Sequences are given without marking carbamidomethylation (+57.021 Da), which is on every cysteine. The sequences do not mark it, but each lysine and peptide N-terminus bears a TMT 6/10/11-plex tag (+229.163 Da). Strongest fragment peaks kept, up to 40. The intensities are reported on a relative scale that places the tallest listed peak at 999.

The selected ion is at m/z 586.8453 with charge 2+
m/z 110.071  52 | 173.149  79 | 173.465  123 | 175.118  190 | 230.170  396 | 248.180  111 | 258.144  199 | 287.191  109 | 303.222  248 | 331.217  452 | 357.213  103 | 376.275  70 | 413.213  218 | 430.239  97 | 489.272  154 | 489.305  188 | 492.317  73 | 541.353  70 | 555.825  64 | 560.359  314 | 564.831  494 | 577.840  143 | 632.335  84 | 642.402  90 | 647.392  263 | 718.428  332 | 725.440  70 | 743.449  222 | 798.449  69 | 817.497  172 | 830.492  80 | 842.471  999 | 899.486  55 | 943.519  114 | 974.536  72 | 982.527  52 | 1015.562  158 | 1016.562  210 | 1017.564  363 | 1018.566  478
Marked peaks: {"y1 +R": 175.12, "y4 +PGT": 430.24, "y6 +TT": 632.34, "y8 +PI": 842.47, "b1 +T": 331.22, "b3 +PI": 541.35, "b4 +T": 642.40, "b5 +T": 743.45, "y4-NH3": 413.21, "b5-H2O": 725.44, "a1": 303.22, "prec-H2O++": 577.84, "whole tag": 230.17}
First choice: TPITTPGTR
Reliability: 99%
Not ruled out: -
Mods: only the fixed ones
Calculated mass: 1171.6764 Da
Mass error: -0.3 ppm
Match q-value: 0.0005
From protein: Uncharacterized protein (CTHT_0052510, G0SDP5)
Residues: 408-416
Taxon: Chaetomium thermophilum
Precursor neutral mass: 1171.676 Da

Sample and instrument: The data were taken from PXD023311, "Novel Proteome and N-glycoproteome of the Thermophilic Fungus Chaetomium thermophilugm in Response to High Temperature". Sample origin: Thermochaetoides thermophila. The sample: strain: CGMCC 3.17990; material: mycelium; medium: CCM medium; time: 3 days growth; temperature: 30, 50 and 55 °C mixed in one TMT set; fraction: 1. Digestion: trypsin. MS/MS on Q Exactive Plus, fragmentation by HCD.